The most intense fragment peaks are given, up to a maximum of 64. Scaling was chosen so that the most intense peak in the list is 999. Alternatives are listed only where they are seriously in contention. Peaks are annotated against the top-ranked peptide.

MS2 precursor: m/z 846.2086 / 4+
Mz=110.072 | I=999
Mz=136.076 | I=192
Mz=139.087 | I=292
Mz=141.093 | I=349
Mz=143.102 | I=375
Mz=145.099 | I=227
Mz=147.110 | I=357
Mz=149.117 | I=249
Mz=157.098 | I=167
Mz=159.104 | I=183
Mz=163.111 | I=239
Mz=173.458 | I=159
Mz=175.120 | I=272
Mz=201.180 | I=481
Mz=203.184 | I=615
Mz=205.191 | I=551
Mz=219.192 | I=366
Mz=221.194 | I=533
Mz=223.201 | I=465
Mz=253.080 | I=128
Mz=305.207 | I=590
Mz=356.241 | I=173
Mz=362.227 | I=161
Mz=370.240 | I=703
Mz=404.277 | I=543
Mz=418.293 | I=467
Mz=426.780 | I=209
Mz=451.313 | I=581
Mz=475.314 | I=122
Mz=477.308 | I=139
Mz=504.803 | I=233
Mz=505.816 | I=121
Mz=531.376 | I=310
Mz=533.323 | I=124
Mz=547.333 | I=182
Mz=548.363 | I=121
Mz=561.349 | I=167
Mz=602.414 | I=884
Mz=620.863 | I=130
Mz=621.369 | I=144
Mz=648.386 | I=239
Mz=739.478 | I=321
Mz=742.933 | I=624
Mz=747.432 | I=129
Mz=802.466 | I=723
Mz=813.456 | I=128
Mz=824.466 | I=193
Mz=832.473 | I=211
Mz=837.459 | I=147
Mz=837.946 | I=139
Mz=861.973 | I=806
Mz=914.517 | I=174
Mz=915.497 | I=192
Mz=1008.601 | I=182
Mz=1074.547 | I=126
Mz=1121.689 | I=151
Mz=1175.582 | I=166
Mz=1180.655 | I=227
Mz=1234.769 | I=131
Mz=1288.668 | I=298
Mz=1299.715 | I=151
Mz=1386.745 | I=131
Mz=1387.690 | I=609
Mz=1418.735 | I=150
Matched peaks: 110.072 = Imm-H, 370.240 = b_4++, 418.293 = b_1, 426.780 = b_5++, 451.313 = y_1, 477.308 = b_6++, 505.816 = b_7++, 531.376 = b_2, 547.333 = b_8-H2O++, 602.414 = b_3, 620.863 = b_9++, 621.369 = b_9++ isotope, 739.478 = b_4, 802.466 = y_8++, 915.497 = y_10-NH3++
Proposed sequence: (+304.21)-ILAHLTGTEFM(+15.99)QDPDEEHLK(+304.21)K(+304.21) as its M+1 isotope (high)
Modified residues: an iTRAQ 8-plex tag on the N-terminus, oxidation on M11, an iTRAQ 8-plex tag on K20 and an iTRAQ 8-plex tag on K21
Calculated mass: 3379.8214 Da
Matched intensity: 31%
Backbone bonds with an ion: 10 of 20
Stretches of unproven order: T8-E9, F10-D13, P14-K20

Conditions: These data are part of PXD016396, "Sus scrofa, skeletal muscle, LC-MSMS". Sample organism: Sus scrofa domesticus. Protease used: trypsin. Instrument = Orbitrap Fusion; fragmentation = HCD.